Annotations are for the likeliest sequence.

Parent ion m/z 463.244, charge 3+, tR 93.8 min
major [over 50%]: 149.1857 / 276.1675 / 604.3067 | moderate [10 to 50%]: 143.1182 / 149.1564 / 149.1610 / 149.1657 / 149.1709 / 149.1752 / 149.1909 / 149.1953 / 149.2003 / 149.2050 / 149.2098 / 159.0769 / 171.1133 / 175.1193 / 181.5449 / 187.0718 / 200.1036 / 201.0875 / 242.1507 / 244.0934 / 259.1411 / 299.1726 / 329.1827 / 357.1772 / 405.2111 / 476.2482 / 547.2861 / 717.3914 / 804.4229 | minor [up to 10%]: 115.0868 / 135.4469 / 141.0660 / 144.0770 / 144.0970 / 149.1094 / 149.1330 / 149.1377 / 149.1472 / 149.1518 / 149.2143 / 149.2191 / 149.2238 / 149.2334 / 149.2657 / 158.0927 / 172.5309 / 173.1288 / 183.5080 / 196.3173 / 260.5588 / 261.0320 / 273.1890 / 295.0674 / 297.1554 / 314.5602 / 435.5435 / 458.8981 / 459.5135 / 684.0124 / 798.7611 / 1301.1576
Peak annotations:
175.1193: y1 +R
276.1675: y2 +T
405.2111: y3 +E
476.2482: y4 +A
547.2861: y5 +A
604.3067: y6 +G
717.3914: y7 +L
804.4229: y8 +S
187.0718: b2 +DA
244.0934: b3 +G
357.1772: b4 +L
158.0927: y1-NH3
259.1411: y2-NH3
159.0769: a2
329.1827: a4
143.1182: int(GL-CO)
171.1133: int(GL)
200.1036: int(GAA)
201.0875: int(AE)
242.1507: int(LQ)
299.1726: int(GLQ)
Candidates, best first: {"DAGLQVSLGAAETR": "99%"}
Mods: none
Chemical formula: C57H98N18O22
Backbone bonds with an ion: 11 of 13
Protein's organism: Mus musculus
Precursor neutral mass: 1386.710 Da
Order not shown by the fragments: D1-A2, Q5-V6

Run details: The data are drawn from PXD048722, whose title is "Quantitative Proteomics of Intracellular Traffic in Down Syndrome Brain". Organism(s): Mus musculus. Sample conditions: strain: Ts65Dn x B6C3F1 offspring; material: cerebral cortex synaptic fraction; extract: Triton-insoluble synaptic fraction. Cleavage enzyme: trypsin. For these measurements the instrument was Orbitrap Fusion.